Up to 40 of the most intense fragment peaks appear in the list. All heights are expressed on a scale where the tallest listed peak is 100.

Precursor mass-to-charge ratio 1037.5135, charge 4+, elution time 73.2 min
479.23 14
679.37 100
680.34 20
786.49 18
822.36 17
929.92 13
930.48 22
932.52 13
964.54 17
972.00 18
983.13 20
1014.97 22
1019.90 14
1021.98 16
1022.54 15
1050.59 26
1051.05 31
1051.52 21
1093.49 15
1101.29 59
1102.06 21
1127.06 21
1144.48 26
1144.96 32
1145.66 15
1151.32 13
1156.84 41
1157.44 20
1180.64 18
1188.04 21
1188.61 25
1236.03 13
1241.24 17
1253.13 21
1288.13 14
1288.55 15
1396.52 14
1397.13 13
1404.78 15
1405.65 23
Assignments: 1021.98 y17^2, 1050.59 y18^2, 1101.29 y19^2, 1144.96 y20^2, 1188.04 y21^2, 1156.84 y33^3, 1241.24 y36^3, 679.37 b7, 929.92 b20^2, 964.54 b21-18^2, 1014.97 b22-18^2, 1288.13 y23^2 or b27-18^2, 680.34 b7 M+1
Leading candidate: VTPQPGVPPEEAGAAVAAESSTGTWTTVWTDGLTSLDRYK via the M+1 peak
Confidence: long shot, 30%
Next best: none found
Neutral mass: 4146.025 Da (M+1 peak)

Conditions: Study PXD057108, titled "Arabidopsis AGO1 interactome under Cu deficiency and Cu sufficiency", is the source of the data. Derived from Arabidopsis thaliana. Enzyme: trypsin. Data were collected with CID fragmentation on Orbitrap Fusion. Low-resolution MS/MS; allow 0.5 m/z on fragment masses.